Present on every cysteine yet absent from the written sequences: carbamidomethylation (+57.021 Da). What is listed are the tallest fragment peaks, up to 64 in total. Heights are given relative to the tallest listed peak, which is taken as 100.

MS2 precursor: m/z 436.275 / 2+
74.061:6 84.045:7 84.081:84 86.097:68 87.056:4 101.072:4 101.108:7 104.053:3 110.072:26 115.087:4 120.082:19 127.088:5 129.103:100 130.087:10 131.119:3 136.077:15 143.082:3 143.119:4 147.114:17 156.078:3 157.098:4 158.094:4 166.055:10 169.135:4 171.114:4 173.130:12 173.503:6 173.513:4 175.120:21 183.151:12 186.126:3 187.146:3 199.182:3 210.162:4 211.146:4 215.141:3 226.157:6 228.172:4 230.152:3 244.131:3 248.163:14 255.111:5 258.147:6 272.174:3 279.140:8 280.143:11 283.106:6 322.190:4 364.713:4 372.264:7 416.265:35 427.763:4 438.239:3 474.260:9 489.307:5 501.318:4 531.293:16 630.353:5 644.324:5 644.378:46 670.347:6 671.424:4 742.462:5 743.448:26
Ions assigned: 175.120 y1+; 416.265 y4+; 531.293 y5+; 644.378 y6+; 743.448 y7+; 228.172 b2+; 158.094 y1-NH3+; 210.162 b2-H2O+; 211.146 b2-NH3+; 101.108 a1+; 427.763 precursor-NH3++; 84.081 immonium K-NH3; 86.097 immonium L/I
Candidates, best first: {"KVLDAGIR": "99%"}
Mods: none; Formula: C38H70N12O11; Theoretical neutral mass: 870.5287 Da; Intensity explained: 43%; Bond coverage: 5 of 7; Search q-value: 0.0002; Residues the ladder does not order: A5-I7

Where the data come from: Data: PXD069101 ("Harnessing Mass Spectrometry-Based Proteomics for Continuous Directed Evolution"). organism=Saccharomyces cerevisiae. Yeast OrthoRep populations carrying the Arabidopsis methionine synthases AtMS1 or AtMS2 were continuously evolved under rising selenomethionine in methionine-free medium. Label-free untargeted proteomics compared evolved with unevolved (starter) populations of each enzyme to assess target enzyme abundance and host methionine metabolic adaptation. Conditions of this sample: method: nano C18 LC, Orbitrap Fusion DDA, label-free. Proteins were digested with trypsin. Fragmentation | HCD.